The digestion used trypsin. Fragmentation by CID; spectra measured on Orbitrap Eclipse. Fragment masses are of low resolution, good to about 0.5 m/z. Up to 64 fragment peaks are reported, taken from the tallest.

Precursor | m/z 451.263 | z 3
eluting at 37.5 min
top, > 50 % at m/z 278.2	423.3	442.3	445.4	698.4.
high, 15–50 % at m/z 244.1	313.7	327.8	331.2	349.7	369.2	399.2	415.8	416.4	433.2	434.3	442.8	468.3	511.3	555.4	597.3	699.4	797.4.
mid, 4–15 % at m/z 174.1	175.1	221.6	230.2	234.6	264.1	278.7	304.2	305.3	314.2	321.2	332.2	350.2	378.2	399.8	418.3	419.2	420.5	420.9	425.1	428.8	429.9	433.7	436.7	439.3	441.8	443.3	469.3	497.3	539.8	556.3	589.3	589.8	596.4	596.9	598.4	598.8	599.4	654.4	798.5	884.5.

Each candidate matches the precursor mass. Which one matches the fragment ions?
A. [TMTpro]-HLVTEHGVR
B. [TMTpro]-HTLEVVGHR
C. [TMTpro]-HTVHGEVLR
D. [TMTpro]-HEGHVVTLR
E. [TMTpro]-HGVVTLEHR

Option A: [TMTpro]-HLVTEHGVR.

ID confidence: 0.99
Assigned peaks: b1(2+) = 221.6 | y4(2+) = 234.6 | b2(2+) = 278.2 | y3-NH3 = 314.2 | b3(2+) = 327.8 | y3 = 331.2 | y6(2+) = 349.7 | b4-H2O(2+) = 369.2 | b4(2+) = 378.2 | y7(2+) = 399.2 | b5-H2O(2+) = 433.7 | b1 = 442.3 | b5(2+) = 442.8 | precursor-H2O(3+) = 445.4 | y4 = 468.3 | y4 iso1 = 469.3 | b6(2+) = 511.3 | b7(2+) = 539.8 | b2 = 555.4 | b2 iso1 = 556.3 | b8(2+) = 589.3 | y5 = 597.3 | y5 iso1 = 598.4 | b3 = 654.4 | y6 = 698.4 | y6 iso1 = 699.4 | y7 = 797.4 | y7 iso1 = 798.5 | b5 = 884.5